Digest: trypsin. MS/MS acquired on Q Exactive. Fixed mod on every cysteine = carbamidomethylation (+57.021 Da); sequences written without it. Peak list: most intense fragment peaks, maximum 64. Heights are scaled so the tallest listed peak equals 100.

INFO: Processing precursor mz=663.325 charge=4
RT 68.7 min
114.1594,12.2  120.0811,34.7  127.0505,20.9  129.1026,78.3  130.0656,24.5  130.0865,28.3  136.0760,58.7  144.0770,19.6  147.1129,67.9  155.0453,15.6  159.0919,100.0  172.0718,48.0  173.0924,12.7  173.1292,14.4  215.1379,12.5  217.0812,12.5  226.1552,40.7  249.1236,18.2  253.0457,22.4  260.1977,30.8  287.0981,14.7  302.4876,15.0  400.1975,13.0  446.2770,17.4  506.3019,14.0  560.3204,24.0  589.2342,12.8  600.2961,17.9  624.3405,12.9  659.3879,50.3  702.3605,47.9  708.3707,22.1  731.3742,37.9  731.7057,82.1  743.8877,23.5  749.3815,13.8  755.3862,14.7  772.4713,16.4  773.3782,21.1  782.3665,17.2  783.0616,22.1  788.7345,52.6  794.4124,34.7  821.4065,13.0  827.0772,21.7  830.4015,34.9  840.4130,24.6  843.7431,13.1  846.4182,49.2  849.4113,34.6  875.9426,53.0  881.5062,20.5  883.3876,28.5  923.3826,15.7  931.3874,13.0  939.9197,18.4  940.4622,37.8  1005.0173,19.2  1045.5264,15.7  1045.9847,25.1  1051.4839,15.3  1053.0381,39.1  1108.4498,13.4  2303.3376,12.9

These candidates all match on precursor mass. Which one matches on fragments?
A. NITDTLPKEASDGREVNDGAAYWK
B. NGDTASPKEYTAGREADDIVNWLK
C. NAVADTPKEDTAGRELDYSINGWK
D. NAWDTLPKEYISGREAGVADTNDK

Option B. In terms of matched b and y ions, the counts are 3 for A, 19 for B, 2 for C and 1 for D.

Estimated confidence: almost certain, 99%
What each peak is: 129.1026 = y1-18; 130.0865 = y1-17; 136.0760 = immonium Y; 144.0770 = a2; 147.1129 = y1; 155.0453 = b2-17; 159.0919 = immonium W; 172.0718 = b2; 173.0924 = internal-TA; 217.0812 = internal-DT; 226.1552 = internal-PK; 260.1977 = y2; 287.0981 = b3; 400.1975 = internal-VNW; 446.2770 = y3; 560.3204 = y4; 659.3879 = y5; 702.3605 = y18(3+); 708.3707 = y12(2+); 731.3742 = y19(3+); 731.7057 = y19(3+) isotope; 743.8877 = y13(2+); 772.4713 = y6; 788.7345 = y21(3+); 794.4124 = y14(2+); 827.0772 = y22(3+); 875.9426 = y15(2+); 883.3876 = b9-17; 940.4622 = y16(2+); 1045.9847 = b20(2+); 1053.0381 = y18(2+)